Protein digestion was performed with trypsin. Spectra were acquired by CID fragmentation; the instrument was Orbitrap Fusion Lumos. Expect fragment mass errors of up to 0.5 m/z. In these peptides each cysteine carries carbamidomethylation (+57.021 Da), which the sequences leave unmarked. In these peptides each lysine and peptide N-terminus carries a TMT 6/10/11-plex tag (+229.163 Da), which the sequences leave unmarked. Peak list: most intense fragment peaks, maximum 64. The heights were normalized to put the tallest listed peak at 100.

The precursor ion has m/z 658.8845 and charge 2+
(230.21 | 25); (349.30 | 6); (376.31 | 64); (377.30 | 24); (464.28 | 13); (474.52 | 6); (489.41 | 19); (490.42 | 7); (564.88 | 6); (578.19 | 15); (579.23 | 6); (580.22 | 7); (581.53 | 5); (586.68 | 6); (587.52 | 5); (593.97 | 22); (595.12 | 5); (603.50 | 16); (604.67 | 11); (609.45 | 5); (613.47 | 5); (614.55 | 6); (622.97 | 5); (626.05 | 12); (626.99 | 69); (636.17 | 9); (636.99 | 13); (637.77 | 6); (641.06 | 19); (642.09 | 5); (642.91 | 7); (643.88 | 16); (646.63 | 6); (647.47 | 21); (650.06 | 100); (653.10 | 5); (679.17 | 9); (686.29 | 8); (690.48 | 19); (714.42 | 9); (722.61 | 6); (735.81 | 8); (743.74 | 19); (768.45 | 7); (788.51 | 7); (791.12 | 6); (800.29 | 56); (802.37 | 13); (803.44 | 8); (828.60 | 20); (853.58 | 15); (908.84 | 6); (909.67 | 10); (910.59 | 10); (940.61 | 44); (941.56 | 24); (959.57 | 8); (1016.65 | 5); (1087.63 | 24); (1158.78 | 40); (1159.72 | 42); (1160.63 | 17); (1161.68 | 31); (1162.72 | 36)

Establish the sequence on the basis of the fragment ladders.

The precursor, m/z 658.8845 with charge state 2+, has neutral mass 1315.754 Da.

y series, C-terminal end first, starting from the mass of water plus a proton (19.018):
y1 376.31: +357.29 = K(+229.16)
y2 489.41: +113.10 = L/I
y3 603.50: +114.09 = N
y4 690.48: +86.98 = S
y5 853.58: +163.10 = Y
y6 940.61: +87.03 = S
The gap from the last y ion to the whole peptide (MH+) is 376.15, which corresponds to F with the terminal +229.16

For the b series, read from the N-terminus and start from a proton (1.007):
b1 377.30: +376.29 = F with the terminal +229.16
b2 464.28: +86.98 = S
b4 714.42: +250.14 = possibly H + L/I, or S + Y
b5 828.60: +114.18 = N
b6 941.56: +112.96 = L/I
From the final b ion to the whole peptide (MH+ minus water): 357.19 = K(+229.16)

The peptide that matches is FSYSNLK, with a calculated mass of 1315.754 Da. Telling L from I takes more than these masses.

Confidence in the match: 0.99
Fragment annotation:
ion	m/z
a(1)	349.30
y(1)	376.31
b(1)	377.30
b(2)	464.28
y(2)	489.41
y(2) 13C	490.42
y(3)	603.50
b(3)-18	609.45
precursor-18(2+)	650.06
y(4)	690.48
b(4)	714.42
b(5)	828.60
y(5)	853.58
y(6)	940.61
b(6)	941.56